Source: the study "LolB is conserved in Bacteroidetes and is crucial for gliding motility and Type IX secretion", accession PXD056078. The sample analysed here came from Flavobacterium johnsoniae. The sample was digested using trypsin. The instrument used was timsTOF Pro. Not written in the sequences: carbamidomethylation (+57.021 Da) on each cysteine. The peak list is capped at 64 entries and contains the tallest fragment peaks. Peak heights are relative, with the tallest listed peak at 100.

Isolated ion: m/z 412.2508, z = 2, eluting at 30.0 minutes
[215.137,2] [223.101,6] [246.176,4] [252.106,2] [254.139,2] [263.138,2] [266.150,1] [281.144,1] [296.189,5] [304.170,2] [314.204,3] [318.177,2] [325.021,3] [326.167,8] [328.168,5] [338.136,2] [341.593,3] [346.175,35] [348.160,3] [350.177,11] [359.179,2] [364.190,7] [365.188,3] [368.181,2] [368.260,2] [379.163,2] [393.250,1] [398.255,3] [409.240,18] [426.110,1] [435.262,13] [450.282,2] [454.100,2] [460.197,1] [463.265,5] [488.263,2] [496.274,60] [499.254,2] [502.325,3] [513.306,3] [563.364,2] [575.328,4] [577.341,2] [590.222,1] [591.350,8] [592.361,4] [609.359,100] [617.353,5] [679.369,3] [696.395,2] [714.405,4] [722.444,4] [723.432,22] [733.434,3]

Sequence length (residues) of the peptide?
Its length is 7 residues.

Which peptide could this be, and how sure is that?
TILSYVK (probable)

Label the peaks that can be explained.
215.137 -> b2; 246.176 -> y2; 263.138 -> int(YV); 314.204 -> int(ILS); 409.240 -> y3; 496.274 -> y4; 591.350 -> y5-H2O; 609.359 -> y5; 722.444 -> y6

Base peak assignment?
At m/z 609.359: y5, corresponding to the last 5 residues (LSYVK), charge 1+.

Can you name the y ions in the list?
y2, y3, y4, y5 and y6.

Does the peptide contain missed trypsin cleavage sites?
No.

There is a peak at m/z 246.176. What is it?
mz=246.176; ion=y2; description=the last 2 residues (VK), charge 1+